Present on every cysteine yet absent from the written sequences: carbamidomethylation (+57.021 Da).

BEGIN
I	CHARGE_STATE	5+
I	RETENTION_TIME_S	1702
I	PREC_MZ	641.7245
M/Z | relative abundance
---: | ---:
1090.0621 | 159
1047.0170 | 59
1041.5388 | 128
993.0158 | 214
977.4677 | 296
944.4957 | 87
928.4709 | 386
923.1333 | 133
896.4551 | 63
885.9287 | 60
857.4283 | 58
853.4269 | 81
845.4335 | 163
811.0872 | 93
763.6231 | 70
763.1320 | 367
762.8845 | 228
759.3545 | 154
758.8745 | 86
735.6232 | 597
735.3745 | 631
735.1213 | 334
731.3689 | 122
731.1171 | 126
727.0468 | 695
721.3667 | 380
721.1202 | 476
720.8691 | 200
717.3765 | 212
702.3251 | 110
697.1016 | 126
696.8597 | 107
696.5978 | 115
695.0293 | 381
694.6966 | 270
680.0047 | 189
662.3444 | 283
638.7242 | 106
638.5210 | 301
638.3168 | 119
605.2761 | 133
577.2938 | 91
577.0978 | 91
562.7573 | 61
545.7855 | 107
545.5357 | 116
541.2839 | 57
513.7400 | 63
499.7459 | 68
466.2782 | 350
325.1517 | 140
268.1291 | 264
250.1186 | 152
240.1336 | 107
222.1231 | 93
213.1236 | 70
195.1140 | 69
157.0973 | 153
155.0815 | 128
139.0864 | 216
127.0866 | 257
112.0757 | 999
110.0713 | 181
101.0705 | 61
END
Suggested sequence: [Acetyl]-PQGPPQQGGHPPPPQGRPQGPPQQGGHPRPP
Conf.: probable, 90%
Modified residues: acetylation on the N-terminus; Molecular formula: C140H210N48O40; Calculated mass: 3203.5874 Da; Cleavages seen: 13 of 30; From protein: Salivary acidic proline-rich phosphoprotein 1/2 (PRH1, P02810); Protein positions: 91-121; Protein's organism: Homo sapiens; Measured neutral mass: 3203.586 Da
Fragment ions: 101.0705 -> imm. Q, 110.0713 -> imm. H, 112.0757 -> a_1, 127.0866 -> int GP-CO, 155.0815 -> int GP, 195.1140 -> y_2-H2O, 213.1236 -> y_2, 240.1336 -> a_2, 250.1186 -> b_2-H2O, 268.1291 -> b_2, 325.1517 -> b_3, 466.2782 -> y_4, 513.7400 -> b_10²⁺, 605.2761 -> int PQQGGH, 638.3168 -> parent-NH3⁵⁺, 638.5210 -> parent-NH3⁵⁺ isotope, 638.7242 -> parent-NH3⁵⁺ 2nd isotope, 662.3444 -> y_19³⁺, 680.0047 -> b_20³⁺, 694.6966 -> y_20³⁺, 695.0293 -> y_20³⁺ isotope, 717.3765 -> y_7, 727.0468 -> y_21³⁺, 845.4335 -> y_8, 853.4269 -> y_25³⁺, 928.4709 -> y_27³⁺, 944.4957 -> y_18²⁺, 993.0158 -> y_19²⁺, 1041.5388 -> y_20²⁺, 1090.0621 -> y_21²⁺

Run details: Sample from Homo sapiens. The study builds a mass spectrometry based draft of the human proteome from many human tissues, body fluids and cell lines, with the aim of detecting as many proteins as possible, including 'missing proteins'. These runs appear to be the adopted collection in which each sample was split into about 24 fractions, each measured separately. How were the ions fragmented? By HCD.